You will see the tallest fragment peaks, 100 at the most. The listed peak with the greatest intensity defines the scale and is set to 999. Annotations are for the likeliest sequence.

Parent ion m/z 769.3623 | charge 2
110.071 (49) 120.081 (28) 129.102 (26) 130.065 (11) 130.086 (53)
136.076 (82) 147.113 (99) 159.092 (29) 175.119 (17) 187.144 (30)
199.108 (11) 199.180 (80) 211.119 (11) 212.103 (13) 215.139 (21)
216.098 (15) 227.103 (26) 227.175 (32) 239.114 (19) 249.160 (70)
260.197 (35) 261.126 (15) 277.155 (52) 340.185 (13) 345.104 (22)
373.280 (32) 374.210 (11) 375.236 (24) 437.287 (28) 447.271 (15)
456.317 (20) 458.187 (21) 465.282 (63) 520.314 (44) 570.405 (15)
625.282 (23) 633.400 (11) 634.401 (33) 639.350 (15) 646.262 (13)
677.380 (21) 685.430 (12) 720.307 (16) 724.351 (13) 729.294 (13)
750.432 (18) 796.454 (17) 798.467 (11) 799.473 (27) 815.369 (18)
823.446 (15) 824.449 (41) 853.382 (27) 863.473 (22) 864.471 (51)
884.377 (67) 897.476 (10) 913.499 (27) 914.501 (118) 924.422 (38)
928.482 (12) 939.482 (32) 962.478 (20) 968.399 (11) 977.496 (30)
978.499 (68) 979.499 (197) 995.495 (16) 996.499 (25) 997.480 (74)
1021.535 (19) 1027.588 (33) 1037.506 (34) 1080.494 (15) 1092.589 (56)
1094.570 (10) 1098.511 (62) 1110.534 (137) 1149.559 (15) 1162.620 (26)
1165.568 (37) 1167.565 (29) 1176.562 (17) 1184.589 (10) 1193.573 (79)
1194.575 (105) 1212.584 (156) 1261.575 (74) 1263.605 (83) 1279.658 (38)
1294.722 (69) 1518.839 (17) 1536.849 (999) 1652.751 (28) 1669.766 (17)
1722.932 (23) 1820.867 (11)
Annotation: 147.11 y(1), 136.08 Y immonium, 1261.58 y(10), 249.16 a(2), 884.38 y(7), 1098.51 y(9), 130.09 y(1)-NH3, 277.16 b(2), 120.08 F immonium, 129.10 y(1)-H2O, 625.28 y(5), 1080.49 y(9)-H2O, 724.35 y(6)
Proposed peptide: YLYTLC(+57.02)VSDFEK - almost certain, 99%
Mods: carbamidomethylation on C6
Calculated mass: 1536.7170 Da
Bond coverage: 6 of 11
Precursor neutral mass: 1536.710 Da

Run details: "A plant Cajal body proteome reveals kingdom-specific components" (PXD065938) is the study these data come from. Species sampled: Nicotiana benthamiana. Formaldehyde-fixed leaves; FANS then FAPS of CoilinA-GFP particles, ultracentrifugation; or TurboID biotin labelling with streptavidin enrichment. SDS-PAGE in-gel digestion, C18 StageTips; nanoLC-MS/MS on Exploris 480 (top20 HCD) or Q Exactive HF (top7). Conditions of this sample: material: leaf nuclear fractions and isolated Cajal bodies; extract: fluorescence-activated sorted nuclei and particles, crosslink reversed; method: label-free, Orbitrap Exploris 480, top20 HCD; pooled peak list. Peptides were generated by digestion with trypsin. Multiply charged fragments may be listed at their singly charged m/z, since the data were charge-deconvoluted.